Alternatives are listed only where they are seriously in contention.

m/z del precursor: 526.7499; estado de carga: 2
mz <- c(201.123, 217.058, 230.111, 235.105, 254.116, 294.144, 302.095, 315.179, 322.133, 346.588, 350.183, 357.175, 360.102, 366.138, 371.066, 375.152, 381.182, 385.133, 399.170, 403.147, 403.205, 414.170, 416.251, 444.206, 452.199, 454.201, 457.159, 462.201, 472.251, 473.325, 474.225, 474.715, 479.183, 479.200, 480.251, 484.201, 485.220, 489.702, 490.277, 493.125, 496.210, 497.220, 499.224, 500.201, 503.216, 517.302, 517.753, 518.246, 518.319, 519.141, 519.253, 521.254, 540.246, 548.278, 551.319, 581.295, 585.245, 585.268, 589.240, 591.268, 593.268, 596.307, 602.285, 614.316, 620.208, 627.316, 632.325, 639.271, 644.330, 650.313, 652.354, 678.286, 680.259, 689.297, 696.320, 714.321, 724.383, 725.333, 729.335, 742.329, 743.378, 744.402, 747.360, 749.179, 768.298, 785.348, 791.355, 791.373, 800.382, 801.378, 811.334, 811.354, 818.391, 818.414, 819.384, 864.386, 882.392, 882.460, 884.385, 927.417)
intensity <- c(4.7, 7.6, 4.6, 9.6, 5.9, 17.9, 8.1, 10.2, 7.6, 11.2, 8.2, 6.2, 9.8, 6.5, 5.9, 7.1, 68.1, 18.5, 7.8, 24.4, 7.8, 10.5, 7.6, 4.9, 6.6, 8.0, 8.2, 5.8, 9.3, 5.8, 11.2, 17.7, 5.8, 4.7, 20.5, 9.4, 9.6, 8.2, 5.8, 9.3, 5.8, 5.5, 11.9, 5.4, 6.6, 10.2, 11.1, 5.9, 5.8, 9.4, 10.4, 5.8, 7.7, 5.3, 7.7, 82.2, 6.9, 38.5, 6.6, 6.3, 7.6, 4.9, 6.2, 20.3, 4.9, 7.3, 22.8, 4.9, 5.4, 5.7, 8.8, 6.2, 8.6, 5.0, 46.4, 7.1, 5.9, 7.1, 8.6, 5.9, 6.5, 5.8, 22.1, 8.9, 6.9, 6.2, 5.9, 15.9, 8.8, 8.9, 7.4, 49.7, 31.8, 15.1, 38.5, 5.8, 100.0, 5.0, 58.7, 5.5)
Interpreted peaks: 294.144 y2 | 357.175 b4 | 381.182 y3 | 403.147 int(ADDT) | 416.251 y4-64 | 454.201 b5-18 | 480.251 y4 | 517.302 y5-64 | 517.753 precursor-18^2 | 518.246 precursor-17^2 | 581.295 y5 | 632.325 y6-64 | 696.320 y6 | 811.354 y7 | 818.391 y8-64 | 864.386 y8-18 | 882.392 y8
Matches: {"AVADDTVSM(ox)K": 0.99}
PTMs: oxidation on M9
Formula: C42H73N11O18S
Theoretical neutral mass: 1051.4856 Da
Share of listed intensity explained: 40%
Bonds covered: 7 of 9
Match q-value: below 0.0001
Source protein: Ubiquinol-cytochrome c reductase iron-sulfur subunit (CCNA_00505, A0A0H3C5K1)
Protein positions: 94-103
Species: Caulobacter vibrioides
Neutral mass: 1051.485 Da

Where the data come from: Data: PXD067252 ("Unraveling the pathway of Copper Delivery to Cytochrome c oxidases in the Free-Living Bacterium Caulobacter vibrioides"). The sample was sourced from Caulobacter vibrioides NA1000. The peptides come from proteins digested with trypsin. Data acquired on timsTOF Pro.